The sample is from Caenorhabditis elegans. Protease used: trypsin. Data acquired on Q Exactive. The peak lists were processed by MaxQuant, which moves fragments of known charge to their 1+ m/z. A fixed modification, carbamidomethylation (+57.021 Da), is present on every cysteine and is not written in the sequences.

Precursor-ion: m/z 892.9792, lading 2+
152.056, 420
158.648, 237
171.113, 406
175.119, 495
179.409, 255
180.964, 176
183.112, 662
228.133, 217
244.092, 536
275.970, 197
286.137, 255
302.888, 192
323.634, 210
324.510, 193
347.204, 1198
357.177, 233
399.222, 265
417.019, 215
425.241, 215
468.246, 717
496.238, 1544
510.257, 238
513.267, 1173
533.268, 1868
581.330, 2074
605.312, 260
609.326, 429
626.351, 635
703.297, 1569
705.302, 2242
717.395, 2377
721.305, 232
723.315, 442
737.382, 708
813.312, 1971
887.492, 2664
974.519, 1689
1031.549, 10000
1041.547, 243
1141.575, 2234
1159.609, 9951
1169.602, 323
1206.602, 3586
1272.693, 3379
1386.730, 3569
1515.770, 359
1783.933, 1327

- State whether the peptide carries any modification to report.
  No modifications to list.

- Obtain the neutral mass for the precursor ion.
  1783.944 Da, the result of (m/z minus 1.00728) times 2.

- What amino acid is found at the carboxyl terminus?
  Arginine, R.

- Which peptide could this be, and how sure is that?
  * IGVENLQGSGLIAGETAR | firm

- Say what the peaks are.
  b2 at 171.113; y1 at 175.119; internal NL at 228.133; internal EN at 244.092; internal GVE at 286.137; y3 at 347.204; internal ENL at 357.177; b4 at 399.222; b5-NH3 at 496.238; b5 at 513.267; y5 at 533.268; b6-NH3 at 609.326; b6 at 626.351; y7 at 717.395; b7-NH3 at 737.382; y9 at 887.492; y10 at 974.519; y11 at 1031.549; y12 at 1159.609; y13 at 1272.693; y14 at 1386.730; y15 at 1515.770

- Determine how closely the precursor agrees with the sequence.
  Since the calculated m/z is 892.9787, the error works out to +0.6 ppm.

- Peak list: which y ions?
  y1, y3, y5, y7, y9, y10, y11, y12, y13, y14 and y15.